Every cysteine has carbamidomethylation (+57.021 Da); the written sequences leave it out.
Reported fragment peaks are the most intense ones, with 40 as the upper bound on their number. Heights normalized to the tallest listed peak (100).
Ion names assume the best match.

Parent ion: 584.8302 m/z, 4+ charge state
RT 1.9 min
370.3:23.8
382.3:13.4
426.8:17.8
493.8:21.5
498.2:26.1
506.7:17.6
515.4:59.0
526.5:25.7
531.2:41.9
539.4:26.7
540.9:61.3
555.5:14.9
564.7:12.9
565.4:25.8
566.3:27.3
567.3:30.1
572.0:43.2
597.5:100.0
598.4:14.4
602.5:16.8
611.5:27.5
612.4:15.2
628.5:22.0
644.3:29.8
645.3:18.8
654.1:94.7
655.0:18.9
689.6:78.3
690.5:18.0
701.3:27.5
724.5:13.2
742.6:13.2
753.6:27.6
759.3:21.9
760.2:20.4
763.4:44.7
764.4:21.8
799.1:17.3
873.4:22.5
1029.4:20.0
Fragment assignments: 370.3 [y6 2+], 426.8 [y7 2+], 515.4 [b10 2+], 526.5 [y14 3+], 531.2 [b5], 540.9 [y9 2+], 566.3 [y5-NH3], 572.0 [b11 2+], 597.5 [y10 2+], 602.5 [y16 3+], 628.5 [b12 2+], 644.3 [b6], 654.1 [y11 2+], 689.6 [y12 2+], 701.3 [y19 3+], 742.6 [b14 2+], 753.6 [y13 2+], 759.3 [b7], 799.1 [b15 2+], 1029.4 [b10]
Candidates:
#1 FSPAQLDAQALIDLLRPLTPR via the M+1 peak [80%]
#2 FSPAQLDAEALIDLLRPLTPR [5%]
More than one peptide fits the precursor and some of the fragments.
Measured neutral mass: 2335.292 Da (M+1 peak)

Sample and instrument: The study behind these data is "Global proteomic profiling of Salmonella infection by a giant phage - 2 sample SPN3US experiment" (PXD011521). For digestion, trypsin was used. MS instrument: LTQ Orbitrap Velos. Fragment m/z values are accurate only to about 0.5.